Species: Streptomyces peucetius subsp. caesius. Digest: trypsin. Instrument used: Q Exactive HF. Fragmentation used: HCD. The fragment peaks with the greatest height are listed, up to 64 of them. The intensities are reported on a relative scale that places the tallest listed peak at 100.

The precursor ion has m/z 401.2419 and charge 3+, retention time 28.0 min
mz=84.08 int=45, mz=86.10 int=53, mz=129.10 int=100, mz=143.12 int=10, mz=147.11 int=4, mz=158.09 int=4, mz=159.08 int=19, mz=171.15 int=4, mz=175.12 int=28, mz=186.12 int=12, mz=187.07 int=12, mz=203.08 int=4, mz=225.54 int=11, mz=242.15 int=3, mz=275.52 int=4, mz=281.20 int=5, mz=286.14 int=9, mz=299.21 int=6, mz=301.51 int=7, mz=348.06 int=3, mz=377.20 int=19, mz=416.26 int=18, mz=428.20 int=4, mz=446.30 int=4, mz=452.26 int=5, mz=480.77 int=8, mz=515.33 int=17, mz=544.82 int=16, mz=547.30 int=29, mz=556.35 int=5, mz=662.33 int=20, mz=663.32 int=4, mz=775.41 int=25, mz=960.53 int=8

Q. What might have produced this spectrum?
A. LKGKLDGIAMR
Conf.: 99%
Next best: none

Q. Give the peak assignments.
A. 86.10 (Imm-L/I), 84.08 (Imm-K-NH3), 547.30 (y5), 175.12 (y1), 775.41 (y7), 662.33 (y6), 377.20 (y3), 544.82 (y10(2+)), 186.12 (internal-KG), 286.14 (internal-LDG), 480.77 (y9(2+)), 960.53 (y9), 299.21 (b3), 452.26 (y8(2+)), 281.20 (b3-H2O), 203.08 (internal-AM), 158.09 (y1-NH3)

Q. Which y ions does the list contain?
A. y1, y3, y5, y6, y7, y8, y9 and y10.

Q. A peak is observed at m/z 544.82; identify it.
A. m/z 544.82 is identified as y10(2+), representing the last 10 residues (KGKLDGIAMR), charge 2+.

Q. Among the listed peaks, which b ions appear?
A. b3.